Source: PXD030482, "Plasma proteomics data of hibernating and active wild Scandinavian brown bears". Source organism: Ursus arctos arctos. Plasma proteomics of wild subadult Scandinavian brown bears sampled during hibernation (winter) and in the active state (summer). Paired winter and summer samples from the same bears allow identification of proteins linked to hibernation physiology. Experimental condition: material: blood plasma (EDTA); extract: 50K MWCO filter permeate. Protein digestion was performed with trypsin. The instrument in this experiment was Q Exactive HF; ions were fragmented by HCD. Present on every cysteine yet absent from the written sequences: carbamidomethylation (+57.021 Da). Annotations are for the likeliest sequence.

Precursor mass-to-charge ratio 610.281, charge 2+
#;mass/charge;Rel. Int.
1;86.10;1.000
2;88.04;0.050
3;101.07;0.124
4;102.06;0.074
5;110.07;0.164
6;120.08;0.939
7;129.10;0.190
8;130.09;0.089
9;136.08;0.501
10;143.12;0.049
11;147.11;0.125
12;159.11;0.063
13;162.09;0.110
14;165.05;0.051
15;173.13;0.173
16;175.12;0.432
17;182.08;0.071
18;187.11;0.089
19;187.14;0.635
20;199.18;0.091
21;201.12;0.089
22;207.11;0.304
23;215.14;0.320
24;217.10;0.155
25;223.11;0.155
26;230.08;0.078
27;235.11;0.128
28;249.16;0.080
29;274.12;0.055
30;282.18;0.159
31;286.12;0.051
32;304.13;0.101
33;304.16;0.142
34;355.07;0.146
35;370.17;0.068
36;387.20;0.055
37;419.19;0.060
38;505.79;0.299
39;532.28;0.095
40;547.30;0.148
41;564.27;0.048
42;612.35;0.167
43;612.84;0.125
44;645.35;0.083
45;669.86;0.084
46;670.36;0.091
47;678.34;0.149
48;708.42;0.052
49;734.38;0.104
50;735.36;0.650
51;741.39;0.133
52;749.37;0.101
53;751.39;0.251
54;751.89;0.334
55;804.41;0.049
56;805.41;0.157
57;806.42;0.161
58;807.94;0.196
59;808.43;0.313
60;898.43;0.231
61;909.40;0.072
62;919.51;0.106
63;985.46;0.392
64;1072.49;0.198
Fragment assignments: 120.08 [F immonium]; 136.08 [Y immonium]; 175.12 [y1]; 207.11 [a2]; 217.10 [b2-H2O]; 235.11 [b2]; 304.13 [b3-H2O]; 547.30 [y4]; 678.34 [y5]; 735.36 [y6]; 898.43 [y7]; 985.46 [y8]; 1072.49 [y9]
Proposed sequence: FSSYGMSWVR
Estimated probability: 99%
Mods: none | Elemental formula: C56H78N14O15S | Theoretical neutral mass: 1218.5492 Da | Explained intensity: 36% | Bond coverage: 7 of 9 | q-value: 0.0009 | Specificity: one end was not made by the enzyme